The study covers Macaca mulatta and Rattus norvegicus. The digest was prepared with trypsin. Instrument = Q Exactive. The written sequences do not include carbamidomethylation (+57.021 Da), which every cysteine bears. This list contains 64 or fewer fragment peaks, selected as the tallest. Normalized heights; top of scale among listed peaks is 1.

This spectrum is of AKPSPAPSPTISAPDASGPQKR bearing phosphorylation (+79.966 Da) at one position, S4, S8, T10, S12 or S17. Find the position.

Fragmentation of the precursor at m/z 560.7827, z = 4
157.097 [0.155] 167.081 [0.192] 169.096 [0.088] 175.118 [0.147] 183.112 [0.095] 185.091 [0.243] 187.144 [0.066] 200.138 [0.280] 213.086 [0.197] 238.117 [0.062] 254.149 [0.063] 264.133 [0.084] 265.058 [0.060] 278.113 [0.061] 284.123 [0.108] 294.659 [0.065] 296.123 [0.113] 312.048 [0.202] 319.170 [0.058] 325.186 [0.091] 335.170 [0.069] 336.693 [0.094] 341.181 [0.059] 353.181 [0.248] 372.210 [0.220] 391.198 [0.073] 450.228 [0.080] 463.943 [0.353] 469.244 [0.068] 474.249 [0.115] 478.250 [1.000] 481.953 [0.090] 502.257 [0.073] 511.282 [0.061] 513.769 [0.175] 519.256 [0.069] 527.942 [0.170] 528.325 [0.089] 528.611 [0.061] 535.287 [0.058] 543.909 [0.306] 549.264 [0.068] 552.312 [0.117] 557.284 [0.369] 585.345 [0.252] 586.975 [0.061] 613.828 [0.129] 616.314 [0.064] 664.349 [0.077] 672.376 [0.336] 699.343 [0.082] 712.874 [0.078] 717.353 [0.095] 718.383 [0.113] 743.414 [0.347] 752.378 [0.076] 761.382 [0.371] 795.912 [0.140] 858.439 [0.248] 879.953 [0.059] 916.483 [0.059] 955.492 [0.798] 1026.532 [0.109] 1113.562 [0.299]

The answer is S8, corresponding to AKPSPAPS[Phospho]PTISAPDASGPQKR. The observation of y13++ at 664.349 and y14++ at 712.874 is consistent with S8 and inconsistent with T10. The ion evidence from b7++ at 325.186 and b6 at 552.312 matches a modified S8 and not a modification on S4. A modification at S8 accounts for y11++ at 557.284, y12++ at 613.828 and y11 at 1113.562, whereas one at S12 does not.

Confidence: secure, 99%
Peak labels: 157.097 -> PS-CO internal, 167.081 -> PS-H2O internal, 169.096 -> PA internal, 175.118 -> y1, 183.112 -> b2-NH3, 185.091 -> PS internal, 200.138 -> b2, 213.086 -> PD internal, 265.058 -> PS[Phospho] internal, 284.123 -> APD internal, 319.170 -> y9+++, 325.186 -> b7++, 336.693 -> y6++, 353.181 -> PSPA internal, 372.210 -> y7++, 469.244 -> y9-H2O++, 478.250 -> y9++, 513.769 -> y10++, 528.325 -> y4, 535.287 -> b6-NH3, 552.312 -> b6, 557.284 -> y11++, 585.345 -> y5, 613.828 -> y12++, 664.349 -> y13++, 672.376 -> y6, 712.874 -> y14++, 718.383 -> b8-H3PO4, 743.414 -> y7, 795.912 -> y16-H3PO4++, 858.439 -> y8, 879.953 -> y18-H3PO4++, 916.483 -> b10-H3PO4, 955.492 -> y9, 1026.532 -> y10, 1113.562 -> y11